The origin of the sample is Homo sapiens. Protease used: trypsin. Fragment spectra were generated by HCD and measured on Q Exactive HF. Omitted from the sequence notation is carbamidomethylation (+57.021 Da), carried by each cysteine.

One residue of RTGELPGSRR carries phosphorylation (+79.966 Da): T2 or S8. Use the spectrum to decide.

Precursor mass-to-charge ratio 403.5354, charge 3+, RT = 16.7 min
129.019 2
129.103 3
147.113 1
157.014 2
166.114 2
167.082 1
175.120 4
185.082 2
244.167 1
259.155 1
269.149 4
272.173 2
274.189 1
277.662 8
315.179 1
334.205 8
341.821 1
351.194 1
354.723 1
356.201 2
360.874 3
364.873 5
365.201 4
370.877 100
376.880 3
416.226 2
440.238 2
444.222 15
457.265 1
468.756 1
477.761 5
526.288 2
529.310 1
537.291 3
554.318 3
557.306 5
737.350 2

S8 is the modified position, so the peptide reads RTGELPGS[Phospho]RR. When tested against b3 at 315.179, b4 at 444.222 and b5 at 557.306, the placement at S8 holds and the placement at T2 does not.

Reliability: firm, 99%
Peak identities: 166.11 -> y2++, 175.12 -> y1, 277.66 -> y5-H3PO4++, 315.18 -> b3, 334.21 -> y6-H3PO4++, 370.88 -> prec-H3PO4+++, 416.23 -> a4, 444.22 -> b4, 457.27 -> y4-H3PO4, 468.76 -> b9-H3PO4++, 477.76 -> y9-H3PO4++, 529.31 -> a5, 554.32 -> y5-H3PO4, 557.31 -> b5